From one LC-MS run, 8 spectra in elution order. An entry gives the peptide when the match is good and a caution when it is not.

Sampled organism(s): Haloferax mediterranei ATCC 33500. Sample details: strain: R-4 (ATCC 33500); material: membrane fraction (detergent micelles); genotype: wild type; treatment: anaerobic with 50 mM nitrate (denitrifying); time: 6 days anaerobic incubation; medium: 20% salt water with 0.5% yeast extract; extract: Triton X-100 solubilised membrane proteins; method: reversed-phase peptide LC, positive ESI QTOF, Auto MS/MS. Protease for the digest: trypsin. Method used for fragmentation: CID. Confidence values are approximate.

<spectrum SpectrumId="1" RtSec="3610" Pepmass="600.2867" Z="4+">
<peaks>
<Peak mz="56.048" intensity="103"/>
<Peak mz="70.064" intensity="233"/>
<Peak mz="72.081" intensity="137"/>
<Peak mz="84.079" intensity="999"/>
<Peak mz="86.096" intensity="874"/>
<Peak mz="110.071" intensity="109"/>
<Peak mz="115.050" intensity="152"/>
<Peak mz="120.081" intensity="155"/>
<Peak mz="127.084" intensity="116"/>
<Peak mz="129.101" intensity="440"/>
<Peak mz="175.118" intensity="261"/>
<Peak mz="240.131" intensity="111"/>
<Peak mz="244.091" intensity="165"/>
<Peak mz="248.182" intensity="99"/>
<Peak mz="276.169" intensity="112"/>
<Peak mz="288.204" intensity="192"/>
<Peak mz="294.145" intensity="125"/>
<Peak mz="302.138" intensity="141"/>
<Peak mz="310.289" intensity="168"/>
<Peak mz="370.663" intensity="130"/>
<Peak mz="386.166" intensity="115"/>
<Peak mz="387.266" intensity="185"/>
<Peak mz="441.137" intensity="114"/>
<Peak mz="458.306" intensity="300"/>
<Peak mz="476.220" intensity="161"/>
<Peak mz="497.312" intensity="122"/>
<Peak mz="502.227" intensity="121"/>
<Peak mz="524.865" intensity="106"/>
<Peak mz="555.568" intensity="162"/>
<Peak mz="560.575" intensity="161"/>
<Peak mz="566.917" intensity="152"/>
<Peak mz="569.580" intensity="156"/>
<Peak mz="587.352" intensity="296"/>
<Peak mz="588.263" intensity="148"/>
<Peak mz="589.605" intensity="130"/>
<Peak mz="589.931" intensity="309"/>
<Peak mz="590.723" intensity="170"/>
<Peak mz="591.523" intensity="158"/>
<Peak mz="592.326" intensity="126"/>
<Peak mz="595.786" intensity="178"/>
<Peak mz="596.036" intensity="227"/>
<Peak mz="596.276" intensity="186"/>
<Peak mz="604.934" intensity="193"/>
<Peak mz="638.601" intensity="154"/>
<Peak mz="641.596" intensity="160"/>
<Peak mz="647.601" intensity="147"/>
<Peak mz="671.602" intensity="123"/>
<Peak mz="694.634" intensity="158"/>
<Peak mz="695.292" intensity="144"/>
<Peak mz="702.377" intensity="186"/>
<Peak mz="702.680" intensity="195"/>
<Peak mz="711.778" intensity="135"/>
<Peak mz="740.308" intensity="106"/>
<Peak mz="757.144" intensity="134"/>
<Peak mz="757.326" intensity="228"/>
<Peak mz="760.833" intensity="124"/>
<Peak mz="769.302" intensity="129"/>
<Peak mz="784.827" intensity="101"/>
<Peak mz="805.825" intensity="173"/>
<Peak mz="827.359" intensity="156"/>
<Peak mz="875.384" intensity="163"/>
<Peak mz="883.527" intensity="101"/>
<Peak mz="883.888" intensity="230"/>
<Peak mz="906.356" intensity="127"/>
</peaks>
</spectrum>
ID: KFENIPDEEKDEALDEAVIR plus a potassium ion in place of a proton (+37.956 Da), site not determined
Match confidence: 40%
Could also be: another sequence or form, 60%
Fragment ions:
- 70.064: immonium P
- 72.081: immonium V
- 84.079: immonium K-NH3
- 86.096: immonium L/I
- 120.081: immonium F
- 175.118: y(1)
- 276.169: b(2)
- 288.204: y(2)
- 387.266: y(3)
- 458.306: y(4)
- 502.227: b(4)-NH3
- 587.352: y(5)
- 589.605: y(15)^3+
- 595.786: prec-H2O^4+
- 596.036: prec-NH3^4+
- 647.601: b(16)^3+
- 702.377: y(6)
- 875.384: y(15)-NH3^2+
- 883.888: y(15)^2+

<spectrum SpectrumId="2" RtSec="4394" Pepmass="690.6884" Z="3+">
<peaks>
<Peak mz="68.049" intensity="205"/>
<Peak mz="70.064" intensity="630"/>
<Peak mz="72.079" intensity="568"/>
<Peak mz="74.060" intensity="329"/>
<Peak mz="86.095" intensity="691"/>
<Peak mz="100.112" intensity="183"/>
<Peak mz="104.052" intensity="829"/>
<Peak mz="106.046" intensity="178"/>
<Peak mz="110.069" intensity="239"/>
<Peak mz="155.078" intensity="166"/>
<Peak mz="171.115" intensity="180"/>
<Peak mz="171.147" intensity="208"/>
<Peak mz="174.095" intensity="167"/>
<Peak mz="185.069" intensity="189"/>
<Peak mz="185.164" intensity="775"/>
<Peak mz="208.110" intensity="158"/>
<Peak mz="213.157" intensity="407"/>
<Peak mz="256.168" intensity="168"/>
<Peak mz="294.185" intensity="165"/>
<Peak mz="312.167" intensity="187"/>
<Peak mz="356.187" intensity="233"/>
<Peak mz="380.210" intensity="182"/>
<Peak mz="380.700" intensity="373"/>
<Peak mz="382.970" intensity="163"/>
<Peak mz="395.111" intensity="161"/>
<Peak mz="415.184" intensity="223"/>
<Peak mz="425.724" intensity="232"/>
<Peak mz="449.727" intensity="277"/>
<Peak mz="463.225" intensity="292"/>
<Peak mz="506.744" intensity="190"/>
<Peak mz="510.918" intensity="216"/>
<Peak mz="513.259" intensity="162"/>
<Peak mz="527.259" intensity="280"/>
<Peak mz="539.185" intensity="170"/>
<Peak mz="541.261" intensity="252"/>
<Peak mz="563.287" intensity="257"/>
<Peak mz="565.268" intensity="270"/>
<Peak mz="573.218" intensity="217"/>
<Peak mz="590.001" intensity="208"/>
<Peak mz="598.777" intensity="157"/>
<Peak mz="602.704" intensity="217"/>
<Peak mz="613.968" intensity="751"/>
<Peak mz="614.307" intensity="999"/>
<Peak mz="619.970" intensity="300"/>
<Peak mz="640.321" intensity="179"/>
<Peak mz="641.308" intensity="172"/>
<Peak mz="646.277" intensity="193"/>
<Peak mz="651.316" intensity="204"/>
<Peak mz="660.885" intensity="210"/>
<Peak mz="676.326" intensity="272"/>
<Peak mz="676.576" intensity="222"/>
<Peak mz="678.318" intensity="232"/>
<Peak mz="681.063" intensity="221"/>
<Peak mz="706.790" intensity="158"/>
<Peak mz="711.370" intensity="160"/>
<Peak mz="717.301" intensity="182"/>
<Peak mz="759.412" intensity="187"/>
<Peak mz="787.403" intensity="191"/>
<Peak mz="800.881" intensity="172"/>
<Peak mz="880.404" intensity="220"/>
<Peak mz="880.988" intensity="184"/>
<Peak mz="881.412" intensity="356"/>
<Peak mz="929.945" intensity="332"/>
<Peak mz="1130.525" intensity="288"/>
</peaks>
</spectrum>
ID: unidentified

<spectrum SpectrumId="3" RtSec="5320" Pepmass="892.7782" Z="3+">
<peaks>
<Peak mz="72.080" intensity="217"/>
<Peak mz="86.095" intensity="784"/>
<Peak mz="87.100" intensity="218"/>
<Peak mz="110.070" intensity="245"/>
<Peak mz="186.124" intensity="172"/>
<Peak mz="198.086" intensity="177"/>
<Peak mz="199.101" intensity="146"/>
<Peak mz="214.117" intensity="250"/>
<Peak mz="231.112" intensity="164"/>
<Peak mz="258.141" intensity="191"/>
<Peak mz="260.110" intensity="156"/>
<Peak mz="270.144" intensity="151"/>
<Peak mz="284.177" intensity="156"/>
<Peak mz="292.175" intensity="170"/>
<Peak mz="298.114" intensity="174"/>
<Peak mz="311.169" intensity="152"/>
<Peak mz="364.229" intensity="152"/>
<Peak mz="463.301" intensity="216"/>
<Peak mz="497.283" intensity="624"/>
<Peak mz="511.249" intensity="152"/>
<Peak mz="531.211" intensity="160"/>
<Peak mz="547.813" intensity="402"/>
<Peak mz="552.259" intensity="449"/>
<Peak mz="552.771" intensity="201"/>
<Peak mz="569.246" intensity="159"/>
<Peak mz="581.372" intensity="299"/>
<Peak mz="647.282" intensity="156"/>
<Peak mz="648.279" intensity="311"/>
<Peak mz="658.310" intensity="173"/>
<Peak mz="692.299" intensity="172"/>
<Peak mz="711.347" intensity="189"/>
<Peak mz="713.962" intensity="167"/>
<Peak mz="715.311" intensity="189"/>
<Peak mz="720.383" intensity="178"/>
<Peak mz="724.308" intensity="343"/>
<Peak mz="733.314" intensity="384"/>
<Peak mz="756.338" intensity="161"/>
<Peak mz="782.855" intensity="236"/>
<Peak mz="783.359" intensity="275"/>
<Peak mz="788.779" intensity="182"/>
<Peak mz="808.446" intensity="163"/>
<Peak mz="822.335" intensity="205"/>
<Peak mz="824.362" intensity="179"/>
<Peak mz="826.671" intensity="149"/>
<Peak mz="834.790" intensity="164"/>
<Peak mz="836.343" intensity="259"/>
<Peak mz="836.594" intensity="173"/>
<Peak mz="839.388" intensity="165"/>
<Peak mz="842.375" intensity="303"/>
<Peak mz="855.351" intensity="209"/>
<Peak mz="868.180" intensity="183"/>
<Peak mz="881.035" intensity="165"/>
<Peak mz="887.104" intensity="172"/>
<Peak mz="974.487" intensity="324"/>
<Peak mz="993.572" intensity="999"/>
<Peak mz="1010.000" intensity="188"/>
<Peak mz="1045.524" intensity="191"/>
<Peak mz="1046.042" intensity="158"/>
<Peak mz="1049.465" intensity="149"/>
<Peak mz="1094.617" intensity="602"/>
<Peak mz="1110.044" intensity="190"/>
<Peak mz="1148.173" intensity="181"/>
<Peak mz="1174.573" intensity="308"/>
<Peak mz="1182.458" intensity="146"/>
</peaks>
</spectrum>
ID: AGSIEEAAGC[+57.0215]DVLSTVTPVESPIVPR plus a sodium ion in place of a proton (+21.982 Da), site not determined
Match confidence: 40%
Could also be: another sequence or form, 60%
Fragment ions:
- 72.080: immonium V
- 86.095: immonium L/I
- 186.124: y(3)^2+
- 198.086: b(3)-H2O
- 258.141: internal GSI
- 311.169: b(4)-H2O
- 497.283: y(9)^2+
- 547.813: y(10)^2+
- 569.246: b(6)-H2O
- 581.372: y(5)
- 658.310: b(7)
- 887.104: prec-NH3^3+
- 974.487: y(18)^2+
- 993.572: y(9)
- 1010.000: y(19)^2+
- 1045.524: y(20)^2+
- 1094.617: y(10)
- 1110.044: y(21)^2+
- 1174.573: y(22)^2+
- 1182.458: b(12)

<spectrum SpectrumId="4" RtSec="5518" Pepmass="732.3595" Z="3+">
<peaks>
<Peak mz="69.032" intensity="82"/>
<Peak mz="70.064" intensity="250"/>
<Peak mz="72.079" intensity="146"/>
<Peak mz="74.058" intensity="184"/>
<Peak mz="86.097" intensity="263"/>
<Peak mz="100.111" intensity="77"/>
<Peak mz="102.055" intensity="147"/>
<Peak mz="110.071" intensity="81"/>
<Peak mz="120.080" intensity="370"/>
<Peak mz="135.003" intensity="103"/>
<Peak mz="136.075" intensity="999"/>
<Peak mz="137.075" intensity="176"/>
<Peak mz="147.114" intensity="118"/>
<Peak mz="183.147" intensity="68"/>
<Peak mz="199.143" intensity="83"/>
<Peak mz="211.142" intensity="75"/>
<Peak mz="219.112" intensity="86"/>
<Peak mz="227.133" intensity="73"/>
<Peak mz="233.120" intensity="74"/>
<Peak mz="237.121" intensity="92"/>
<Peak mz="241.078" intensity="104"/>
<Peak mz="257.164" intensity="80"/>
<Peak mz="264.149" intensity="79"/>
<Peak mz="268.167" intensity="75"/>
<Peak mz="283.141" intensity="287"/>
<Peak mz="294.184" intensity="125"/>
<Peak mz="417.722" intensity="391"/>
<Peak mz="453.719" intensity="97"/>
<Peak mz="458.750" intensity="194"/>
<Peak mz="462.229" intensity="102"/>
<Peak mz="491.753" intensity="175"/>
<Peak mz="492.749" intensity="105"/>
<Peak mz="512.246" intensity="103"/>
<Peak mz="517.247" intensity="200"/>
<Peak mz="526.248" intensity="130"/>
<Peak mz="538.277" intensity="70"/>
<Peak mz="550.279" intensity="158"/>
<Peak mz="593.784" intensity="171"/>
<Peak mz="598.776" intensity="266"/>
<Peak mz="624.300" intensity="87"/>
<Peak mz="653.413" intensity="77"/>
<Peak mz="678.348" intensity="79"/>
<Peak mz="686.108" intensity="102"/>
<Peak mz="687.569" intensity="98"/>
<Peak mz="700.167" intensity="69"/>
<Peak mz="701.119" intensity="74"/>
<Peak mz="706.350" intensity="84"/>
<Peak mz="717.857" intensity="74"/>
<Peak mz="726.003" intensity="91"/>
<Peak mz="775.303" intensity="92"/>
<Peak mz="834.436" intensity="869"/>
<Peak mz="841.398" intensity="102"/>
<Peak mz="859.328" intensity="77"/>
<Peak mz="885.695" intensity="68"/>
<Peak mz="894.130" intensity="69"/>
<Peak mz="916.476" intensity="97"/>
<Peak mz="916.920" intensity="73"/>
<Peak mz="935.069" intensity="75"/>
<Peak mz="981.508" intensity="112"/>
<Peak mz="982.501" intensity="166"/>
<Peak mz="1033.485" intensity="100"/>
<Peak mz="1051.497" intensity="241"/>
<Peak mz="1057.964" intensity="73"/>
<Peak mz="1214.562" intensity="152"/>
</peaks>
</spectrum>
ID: [+26.0157]-LSWHAGGTGGTYFPLSNEFK
Match confidence: 35%
Could also be: another sequence or form, 65%
Fragment ions:
- 70.064: immonium P
- 86.097: immonium L/I
- 102.055: immonium E
- 110.071: immonium H
- 120.080: immonium F
- 136.075: immonium Y
- 147.114: y(1)
- 199.143: a(2)
- 294.184: y(2)
- 417.722: y(7)^2+
- 517.247: b(11)-H2O^2+
- 526.248: b(11)^2+
- 550.279: b(4)
- 598.776: b(12)-H2O^2+
- 624.300: y(5)
- 834.436: y(7)
- 981.508: y(8)
- 1033.485: b(11)-H2O
- 1051.497: b(11)
- 1214.562: b(12)

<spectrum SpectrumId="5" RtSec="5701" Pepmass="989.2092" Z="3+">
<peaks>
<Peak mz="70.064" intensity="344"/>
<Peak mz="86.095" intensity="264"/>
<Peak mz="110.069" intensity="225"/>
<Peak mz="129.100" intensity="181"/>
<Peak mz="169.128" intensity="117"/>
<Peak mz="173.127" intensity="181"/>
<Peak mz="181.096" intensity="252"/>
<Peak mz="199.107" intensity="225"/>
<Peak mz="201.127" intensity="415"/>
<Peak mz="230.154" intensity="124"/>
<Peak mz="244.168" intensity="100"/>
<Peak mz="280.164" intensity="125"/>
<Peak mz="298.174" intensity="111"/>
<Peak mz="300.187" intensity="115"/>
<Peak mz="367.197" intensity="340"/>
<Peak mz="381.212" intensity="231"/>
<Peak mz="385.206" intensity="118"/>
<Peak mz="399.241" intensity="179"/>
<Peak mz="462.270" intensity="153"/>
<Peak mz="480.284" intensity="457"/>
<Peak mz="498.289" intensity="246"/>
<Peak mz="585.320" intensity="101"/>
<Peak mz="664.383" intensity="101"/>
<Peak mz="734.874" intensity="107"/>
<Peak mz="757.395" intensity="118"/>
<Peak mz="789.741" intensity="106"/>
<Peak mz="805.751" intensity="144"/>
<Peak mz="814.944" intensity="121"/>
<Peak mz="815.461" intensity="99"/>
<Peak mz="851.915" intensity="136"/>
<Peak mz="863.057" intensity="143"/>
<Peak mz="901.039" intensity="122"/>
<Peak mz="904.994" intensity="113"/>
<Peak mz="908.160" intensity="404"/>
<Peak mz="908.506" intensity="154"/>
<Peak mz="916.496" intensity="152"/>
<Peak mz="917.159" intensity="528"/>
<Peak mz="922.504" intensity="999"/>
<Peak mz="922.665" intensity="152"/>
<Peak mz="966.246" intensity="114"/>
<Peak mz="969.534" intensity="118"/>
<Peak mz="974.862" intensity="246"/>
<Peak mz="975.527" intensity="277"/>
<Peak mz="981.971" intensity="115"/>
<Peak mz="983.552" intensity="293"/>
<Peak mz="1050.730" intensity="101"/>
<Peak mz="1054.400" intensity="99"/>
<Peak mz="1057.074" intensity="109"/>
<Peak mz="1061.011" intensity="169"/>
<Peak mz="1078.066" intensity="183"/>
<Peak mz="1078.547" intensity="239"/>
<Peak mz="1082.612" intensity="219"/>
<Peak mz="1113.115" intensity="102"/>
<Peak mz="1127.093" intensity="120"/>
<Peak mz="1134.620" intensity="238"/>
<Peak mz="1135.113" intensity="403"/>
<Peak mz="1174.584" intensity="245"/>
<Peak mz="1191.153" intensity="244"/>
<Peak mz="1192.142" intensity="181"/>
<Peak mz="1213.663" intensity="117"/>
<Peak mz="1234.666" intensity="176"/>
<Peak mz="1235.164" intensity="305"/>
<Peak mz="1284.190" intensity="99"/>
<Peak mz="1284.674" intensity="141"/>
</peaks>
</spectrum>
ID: LSPTVSIIDIEK[+43.0058]LGTASDPKDTIVGQPK
Match confidence: 30%
Could also be: another sequence or form, 70%
Fragment ions:
- 70.064: immonium P
- 86.095: immonium L/I
- 173.127: a(2)
- 201.127: b(2)
- 244.168: y(2)
- 280.164: b(3)-H2O
- 298.174: b(3)
- 381.212: b(4)-H2O
- 385.206: internal SPTV
- 480.284: b(5)-H2O
- 498.289: b(5)
- 585.320: b(6)
- 757.395: y(15)^2+
- 908.506: b(9)-H2O
- 922.504: y(26)^3+
- 1078.066: y(20)^2+
- 1082.612: y(10)
- 1134.620: y(21)^2+
- 1135.113: y(21)^2+ isotope
- 1191.153: y(22)^2+
- 1234.666: y(23)^2+
- 1235.164: y(23)^2+ isotope
- 1284.190: y(24)^2+
- 1284.674: y(12)

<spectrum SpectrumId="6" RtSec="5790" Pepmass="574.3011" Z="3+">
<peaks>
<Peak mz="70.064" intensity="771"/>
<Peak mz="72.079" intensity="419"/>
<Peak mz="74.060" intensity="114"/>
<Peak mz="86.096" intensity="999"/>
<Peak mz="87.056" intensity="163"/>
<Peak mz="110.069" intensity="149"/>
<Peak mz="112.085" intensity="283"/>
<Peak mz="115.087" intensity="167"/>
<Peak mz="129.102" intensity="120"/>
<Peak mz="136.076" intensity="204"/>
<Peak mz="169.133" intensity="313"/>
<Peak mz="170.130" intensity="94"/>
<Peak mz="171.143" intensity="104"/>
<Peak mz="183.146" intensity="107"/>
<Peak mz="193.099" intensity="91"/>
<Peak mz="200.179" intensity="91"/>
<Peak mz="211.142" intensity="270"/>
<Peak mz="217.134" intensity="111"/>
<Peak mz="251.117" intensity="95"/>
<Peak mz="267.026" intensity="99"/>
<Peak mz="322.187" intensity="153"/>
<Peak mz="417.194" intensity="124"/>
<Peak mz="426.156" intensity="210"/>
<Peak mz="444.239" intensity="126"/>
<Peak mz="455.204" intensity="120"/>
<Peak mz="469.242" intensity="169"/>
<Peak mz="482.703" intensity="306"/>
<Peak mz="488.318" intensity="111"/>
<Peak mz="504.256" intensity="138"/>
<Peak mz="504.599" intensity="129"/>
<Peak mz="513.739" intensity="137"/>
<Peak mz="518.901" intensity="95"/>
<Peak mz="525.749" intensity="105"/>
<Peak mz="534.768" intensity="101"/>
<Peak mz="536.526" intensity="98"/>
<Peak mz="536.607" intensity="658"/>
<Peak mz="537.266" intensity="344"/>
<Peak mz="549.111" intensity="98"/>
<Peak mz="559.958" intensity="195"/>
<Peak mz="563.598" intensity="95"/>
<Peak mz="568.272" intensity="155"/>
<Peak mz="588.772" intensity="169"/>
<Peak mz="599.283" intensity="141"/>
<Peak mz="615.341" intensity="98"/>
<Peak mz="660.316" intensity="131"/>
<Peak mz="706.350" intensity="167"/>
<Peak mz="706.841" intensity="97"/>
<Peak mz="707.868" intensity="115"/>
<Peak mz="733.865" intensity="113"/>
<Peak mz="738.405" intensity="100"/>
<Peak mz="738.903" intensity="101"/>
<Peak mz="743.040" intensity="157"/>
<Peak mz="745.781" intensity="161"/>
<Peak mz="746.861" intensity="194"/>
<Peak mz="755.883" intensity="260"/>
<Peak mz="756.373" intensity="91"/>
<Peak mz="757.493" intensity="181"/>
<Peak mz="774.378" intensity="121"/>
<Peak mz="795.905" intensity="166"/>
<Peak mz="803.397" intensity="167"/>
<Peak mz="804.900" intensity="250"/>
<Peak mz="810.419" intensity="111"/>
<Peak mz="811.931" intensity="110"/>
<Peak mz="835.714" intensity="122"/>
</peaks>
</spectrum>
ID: no reliable match

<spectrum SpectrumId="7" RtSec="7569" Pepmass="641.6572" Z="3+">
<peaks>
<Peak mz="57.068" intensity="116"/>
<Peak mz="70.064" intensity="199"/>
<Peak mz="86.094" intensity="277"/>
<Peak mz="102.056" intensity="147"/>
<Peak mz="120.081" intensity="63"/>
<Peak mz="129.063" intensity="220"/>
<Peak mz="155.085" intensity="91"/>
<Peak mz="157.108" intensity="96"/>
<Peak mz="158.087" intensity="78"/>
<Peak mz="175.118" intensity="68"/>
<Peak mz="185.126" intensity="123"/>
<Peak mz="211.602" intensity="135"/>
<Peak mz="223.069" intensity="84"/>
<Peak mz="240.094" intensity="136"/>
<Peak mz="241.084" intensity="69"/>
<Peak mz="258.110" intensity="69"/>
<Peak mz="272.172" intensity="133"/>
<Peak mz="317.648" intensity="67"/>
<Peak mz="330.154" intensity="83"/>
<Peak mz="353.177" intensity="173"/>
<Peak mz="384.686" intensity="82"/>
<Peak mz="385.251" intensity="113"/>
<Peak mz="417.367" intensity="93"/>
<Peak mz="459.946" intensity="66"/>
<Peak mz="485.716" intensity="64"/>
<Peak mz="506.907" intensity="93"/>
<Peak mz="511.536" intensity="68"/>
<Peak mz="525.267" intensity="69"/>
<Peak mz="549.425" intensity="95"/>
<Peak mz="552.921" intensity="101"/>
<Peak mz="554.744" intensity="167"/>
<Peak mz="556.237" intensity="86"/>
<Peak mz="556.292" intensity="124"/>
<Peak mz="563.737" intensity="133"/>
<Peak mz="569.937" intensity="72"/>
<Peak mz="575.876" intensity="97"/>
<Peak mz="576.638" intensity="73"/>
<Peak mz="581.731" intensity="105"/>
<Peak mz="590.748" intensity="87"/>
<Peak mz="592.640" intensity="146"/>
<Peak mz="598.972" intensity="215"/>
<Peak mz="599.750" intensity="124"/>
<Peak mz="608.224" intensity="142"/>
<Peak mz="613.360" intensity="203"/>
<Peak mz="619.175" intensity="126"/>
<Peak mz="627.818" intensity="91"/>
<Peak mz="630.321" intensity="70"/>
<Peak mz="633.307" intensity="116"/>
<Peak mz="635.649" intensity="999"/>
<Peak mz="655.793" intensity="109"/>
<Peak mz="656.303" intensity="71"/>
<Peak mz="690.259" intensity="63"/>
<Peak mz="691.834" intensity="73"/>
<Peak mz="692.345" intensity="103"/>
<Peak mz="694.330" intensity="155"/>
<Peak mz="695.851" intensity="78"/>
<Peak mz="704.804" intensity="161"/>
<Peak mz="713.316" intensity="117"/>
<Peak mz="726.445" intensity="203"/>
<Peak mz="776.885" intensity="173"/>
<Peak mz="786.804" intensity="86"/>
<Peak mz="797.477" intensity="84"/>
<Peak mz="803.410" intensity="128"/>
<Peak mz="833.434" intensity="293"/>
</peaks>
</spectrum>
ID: EQLAVEAFAEALDIIPR, carrying a calcium ion in place of two protons (+37.947 Da) at an undetermined site
Match confidence: 90%
Fragment ions:
- 70.064: immonium P
- 86.094: immonium L/I
- 102.056: a(1)
- 120.081: immonium F
- 157.108: y(1)-H2O
- 175.118: y(1)
- 185.126: internal LA
- 240.094: b(2)-H2O
- 241.084: b(2)-NH3
- 258.110: b(2)
- 272.172: y(2)
- 353.177: b(3)-H2O
- 385.251: y(3)
- 613.360: y(5)
- 635.649: prec-H2O^3+
- 691.834: y(12)^2+
- 726.445: y(6)
- 776.885: y(14)^2+
- 797.477: y(7)
- 833.434: y(15)^2+

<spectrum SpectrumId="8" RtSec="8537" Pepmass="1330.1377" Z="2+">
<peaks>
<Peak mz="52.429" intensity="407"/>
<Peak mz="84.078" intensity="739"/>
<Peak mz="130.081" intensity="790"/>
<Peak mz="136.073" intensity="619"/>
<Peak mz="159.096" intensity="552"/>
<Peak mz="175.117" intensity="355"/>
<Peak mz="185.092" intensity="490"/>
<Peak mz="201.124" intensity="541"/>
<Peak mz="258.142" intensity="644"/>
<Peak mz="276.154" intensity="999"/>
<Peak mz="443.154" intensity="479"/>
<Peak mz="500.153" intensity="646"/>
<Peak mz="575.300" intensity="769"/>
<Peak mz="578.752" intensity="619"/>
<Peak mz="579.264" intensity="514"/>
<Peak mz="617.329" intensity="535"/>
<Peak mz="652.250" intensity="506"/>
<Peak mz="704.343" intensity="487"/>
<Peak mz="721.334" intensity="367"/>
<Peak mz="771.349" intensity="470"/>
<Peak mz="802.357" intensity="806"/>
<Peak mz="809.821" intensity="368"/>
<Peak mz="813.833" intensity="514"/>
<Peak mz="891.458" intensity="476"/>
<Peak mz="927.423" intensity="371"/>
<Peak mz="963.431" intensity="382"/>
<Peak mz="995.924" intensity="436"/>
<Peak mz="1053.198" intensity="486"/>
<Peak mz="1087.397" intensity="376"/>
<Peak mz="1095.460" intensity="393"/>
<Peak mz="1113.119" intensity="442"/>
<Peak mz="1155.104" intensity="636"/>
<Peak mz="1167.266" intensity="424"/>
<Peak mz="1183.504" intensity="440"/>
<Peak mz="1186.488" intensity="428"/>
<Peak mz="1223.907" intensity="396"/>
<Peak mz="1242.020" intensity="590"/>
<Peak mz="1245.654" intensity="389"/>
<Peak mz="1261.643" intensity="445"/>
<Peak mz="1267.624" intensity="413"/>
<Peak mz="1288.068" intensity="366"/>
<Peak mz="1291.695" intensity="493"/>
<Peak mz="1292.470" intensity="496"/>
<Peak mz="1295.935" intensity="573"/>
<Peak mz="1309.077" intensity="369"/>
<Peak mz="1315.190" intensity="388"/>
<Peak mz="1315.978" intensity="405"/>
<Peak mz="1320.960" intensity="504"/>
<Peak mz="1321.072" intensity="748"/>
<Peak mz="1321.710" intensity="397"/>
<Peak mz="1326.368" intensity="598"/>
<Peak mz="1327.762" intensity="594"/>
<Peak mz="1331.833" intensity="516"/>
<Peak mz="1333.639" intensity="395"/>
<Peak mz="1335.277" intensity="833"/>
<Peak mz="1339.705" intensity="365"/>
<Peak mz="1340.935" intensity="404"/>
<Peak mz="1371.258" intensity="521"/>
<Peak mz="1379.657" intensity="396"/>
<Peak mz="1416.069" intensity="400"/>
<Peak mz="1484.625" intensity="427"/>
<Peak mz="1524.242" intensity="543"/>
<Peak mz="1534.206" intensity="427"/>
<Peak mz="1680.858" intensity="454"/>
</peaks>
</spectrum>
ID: TGGYEDDLDVVDISELIVEALDEK + a sodium ion in place of a proton (+21.982 Da) (site open)
Match confidence: 40%
Could also be: another sequence or form, 60%
Fragment ions:
- 136.073: immonium Y
- 258.142: y(2)-H2O
- 276.154: y(2)
- 575.300: y(5)
- 704.343: y(6)
- 1186.488: b(11)
- 1245.654: y(11)